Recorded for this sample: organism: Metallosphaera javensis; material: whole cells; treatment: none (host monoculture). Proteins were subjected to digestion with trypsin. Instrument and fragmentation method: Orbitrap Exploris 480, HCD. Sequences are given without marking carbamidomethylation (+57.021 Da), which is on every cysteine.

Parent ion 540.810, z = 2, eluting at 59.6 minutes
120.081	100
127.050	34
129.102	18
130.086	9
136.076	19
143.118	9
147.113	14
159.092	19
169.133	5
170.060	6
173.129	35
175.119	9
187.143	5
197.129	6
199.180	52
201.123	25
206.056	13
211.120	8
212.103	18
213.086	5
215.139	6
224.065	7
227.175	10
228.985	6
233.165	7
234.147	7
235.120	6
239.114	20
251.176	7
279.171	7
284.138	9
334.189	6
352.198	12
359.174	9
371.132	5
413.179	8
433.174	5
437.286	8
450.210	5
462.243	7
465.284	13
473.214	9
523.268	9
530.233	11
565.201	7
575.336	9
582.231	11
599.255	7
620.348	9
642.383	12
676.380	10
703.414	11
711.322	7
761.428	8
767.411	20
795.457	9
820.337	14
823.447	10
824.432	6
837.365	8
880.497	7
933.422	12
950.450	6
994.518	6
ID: SLIFAM[+15.9949]GVVK, probability 0.90
Mods: oxidation on M6; Chemical formula: C50H85N11O13S; Explained intensity: 31%; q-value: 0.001
Labelled peaks: 120.081 imm(F); 173.129 a2; 201.123 b2; 767.411 y7; 129.102 y1-H2O; 147.113 y1; 703.414 y7-CH4SO; 130.086 y1-NH3; 620.348 y6; 880.497 y8